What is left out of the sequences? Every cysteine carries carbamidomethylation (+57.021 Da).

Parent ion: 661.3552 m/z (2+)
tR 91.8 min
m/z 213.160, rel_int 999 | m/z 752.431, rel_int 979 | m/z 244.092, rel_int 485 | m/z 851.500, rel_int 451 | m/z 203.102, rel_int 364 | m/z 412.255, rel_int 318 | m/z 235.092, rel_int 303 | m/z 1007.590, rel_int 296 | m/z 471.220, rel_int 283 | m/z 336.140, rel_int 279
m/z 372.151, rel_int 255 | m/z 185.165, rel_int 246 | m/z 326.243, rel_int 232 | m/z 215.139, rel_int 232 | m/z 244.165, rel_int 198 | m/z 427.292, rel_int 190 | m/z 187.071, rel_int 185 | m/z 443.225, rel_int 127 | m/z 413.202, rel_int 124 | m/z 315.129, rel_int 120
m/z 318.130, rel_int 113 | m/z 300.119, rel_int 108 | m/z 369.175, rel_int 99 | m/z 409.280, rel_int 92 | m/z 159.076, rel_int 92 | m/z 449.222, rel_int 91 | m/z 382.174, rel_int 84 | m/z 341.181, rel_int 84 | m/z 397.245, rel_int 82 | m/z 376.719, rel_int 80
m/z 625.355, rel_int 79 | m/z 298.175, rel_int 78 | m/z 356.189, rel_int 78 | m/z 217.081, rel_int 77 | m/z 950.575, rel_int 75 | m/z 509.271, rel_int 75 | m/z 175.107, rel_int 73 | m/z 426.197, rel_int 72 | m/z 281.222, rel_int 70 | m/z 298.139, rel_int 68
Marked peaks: 244.17 y2 +PK | 412.26 y4 +PA | 752.43 y8 | 376.72 y8^2 | 851.50 y9 +V | 950.58 y10 +V | 1007.59 y11 +G | 187.07 b2 +DA | 244.09 b3 +G | 315.13 b4 +A | 372.15 b5 +G | 471.22 b6 +V | 298.18 y3-NH3 | 159.08 a2 | 443.23 a6 | 341.18 internal PAAT | 509.27 internal PAATPA
Assignment: DAGAGVVPAATPAPK - 0.90
Formula: C58H96N16O19
Matched intensity: 50%
Bonds covered: 8 of 14
Neutral mass: 1320.696 Da
Termini: one end was not made by the enzyme

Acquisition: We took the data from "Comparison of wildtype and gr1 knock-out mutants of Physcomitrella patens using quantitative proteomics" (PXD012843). Taxonomy: Physcomitrium patens. Sample details: material: protonema; treatment: high light; time: 1 h; mixed genotypes: wild type background (plastid roGFP2 sensor line) and gr1 knockout. The digestion used trypsin. Instrument: Q Exactive, HCD.